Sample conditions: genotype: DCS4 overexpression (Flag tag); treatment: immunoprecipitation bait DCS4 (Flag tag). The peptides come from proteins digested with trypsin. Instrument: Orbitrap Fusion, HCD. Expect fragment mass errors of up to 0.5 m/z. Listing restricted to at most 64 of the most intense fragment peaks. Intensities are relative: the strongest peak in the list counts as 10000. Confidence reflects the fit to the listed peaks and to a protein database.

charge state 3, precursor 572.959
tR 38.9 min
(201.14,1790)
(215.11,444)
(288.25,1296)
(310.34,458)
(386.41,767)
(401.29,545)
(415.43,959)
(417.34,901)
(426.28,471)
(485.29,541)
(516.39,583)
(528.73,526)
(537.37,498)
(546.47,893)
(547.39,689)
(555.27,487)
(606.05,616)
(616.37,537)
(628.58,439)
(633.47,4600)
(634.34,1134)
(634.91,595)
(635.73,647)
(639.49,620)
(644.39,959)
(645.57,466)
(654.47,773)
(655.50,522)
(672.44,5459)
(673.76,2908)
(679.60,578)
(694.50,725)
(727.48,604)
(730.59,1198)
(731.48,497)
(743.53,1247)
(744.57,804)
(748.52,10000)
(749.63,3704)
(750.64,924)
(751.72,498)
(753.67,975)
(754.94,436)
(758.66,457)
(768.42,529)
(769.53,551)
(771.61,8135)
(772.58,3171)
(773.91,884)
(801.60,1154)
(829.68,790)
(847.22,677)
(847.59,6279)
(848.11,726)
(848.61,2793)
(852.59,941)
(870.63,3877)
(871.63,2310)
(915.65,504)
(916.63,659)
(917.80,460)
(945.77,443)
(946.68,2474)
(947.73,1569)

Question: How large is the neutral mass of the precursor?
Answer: (m/z − 1.00728) × 3 = 1715.855 Da.

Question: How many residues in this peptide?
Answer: Number of residues: 15.

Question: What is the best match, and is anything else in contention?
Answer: KEEEGVVVVDSEEIR, probability 0.99

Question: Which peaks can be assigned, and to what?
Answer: 748.52 is y6 | 771.61 is b7 | 847.59 is y7 | 672.44 is b6 | 633.47 is y5 | 870.63 is b8 | 749.63 is y6 M+1 | 772.58 is b7 M+1 | 946.68 is y8 | 871.63 is b8 M+1 | 947.73 is y8 M+1 | 288.25 is y2 | 730.59 is y13++ | 634.34 is y5 M+1 | 415.43 is y7-H2O++ | 852.59 is b8-H2O | 417.34 is y3 | 546.47 is y4 | 654.47 is b6-H2O | 386.41 is b7++ | 516.39 is b4

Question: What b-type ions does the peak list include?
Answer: b4, b6, b7 and b8.

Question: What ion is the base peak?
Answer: Assignment for m/z 748.52: y6, i.e. the last 6 residues (DSEEIR), charge 1+.

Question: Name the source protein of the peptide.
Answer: UDP-glycosyltransferase 75D1 (UGT75D1, O23406), residues 413 to 427 (other genes whose proteins hold it: 2).

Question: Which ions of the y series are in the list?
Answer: y2, y3, y4, y5, y6, y7, y8 and y13.